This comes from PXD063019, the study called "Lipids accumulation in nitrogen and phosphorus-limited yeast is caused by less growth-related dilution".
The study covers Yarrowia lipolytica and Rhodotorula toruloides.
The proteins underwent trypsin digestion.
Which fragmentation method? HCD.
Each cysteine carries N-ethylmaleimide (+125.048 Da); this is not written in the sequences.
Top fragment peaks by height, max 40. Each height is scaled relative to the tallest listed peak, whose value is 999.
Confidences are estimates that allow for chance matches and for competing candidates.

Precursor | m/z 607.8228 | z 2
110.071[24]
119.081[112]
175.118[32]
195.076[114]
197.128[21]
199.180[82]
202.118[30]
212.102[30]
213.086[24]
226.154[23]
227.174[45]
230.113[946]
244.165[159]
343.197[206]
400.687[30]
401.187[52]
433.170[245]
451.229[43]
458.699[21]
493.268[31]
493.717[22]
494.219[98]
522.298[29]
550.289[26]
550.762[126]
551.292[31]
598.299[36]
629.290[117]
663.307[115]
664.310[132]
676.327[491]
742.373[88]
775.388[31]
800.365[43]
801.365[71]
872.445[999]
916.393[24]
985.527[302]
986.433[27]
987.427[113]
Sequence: TQLPVPGYDPK (high)
Mods: none
Monoisotopic mass: 1213.6343 Da
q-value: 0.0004
Neutral mass: 1213.631 Da
Order not fixed by the main ion series: T1-Q2, P6-D9, P10-K11
Interpreted peaks:
110.071[24] (unknown)
119.081[112] (unknown)
175.118[32] (unknown)
195.076[114] (unknown)
197.128[21] (internal PV)
199.180[82] (unknown)
202.118[30] (a(2)+)
212.102[30] (b(2)-H2O+)
213.086[24] (b(2)-NH3+)
226.154[23] (y(2)-H2O+)
227.174[45] (unknown)
230.113[946] (b(2)+)
244.165[159] (y(2)+)
343.197[206] (b(3)+)
400.687[30] (unknown)
401.187[52] (unknown)
433.170[245] (internal PGYD)
451.229[43] (unknown)
458.699[21] (unknown)
493.268[31] (y(9)++)
493.717[22] (unknown)
494.219[98] (unknown)
522.298[29] (unknown)
550.289[26] (unknown)
550.762[126] (unknown)
551.292[31] (unknown)
598.299[36] (unknown)
629.290[117] (internal PVPGYD)
663.307[115] (unknown)
664.310[132] (unknown)
676.327[491] (y(6)+)
742.373[88] (unknown)
775.388[31] (y(7)+)
800.365[43] (unknown)
801.365[71] (unknown)
872.445[999] (y(8)+)
916.393[24] (unknown)
985.527[302] (y(9)+)
986.433[27] (unknown)
987.427[113] (unknown)